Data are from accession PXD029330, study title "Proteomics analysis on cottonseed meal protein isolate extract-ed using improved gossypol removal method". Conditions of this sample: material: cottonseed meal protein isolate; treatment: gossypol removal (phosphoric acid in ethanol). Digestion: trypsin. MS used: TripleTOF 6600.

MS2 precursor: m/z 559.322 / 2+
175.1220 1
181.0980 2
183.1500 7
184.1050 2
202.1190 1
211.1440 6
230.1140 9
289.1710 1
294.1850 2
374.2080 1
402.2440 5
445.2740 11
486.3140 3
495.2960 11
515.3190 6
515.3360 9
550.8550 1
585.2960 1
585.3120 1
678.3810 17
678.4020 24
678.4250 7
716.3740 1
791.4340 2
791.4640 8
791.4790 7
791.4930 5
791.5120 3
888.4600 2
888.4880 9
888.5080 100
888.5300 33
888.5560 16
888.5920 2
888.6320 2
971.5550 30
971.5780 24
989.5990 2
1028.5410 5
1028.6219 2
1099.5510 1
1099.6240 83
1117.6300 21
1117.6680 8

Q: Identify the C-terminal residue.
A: Arginine [R].

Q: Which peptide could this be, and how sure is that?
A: AGTPLYLINR
Assignment confidence: 0.99

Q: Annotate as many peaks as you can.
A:
175.1220,y1
202.1190,a3
230.1140,b3
374.2080,PLY internal
402.2440,y3
495.2960,y8(2+)
515.3360,y4
585.2960,b6-H2O
678.4020,y5
791.4790,y6
888.5300,y7
971.5780,y8-H2O

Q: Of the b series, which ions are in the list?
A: b3.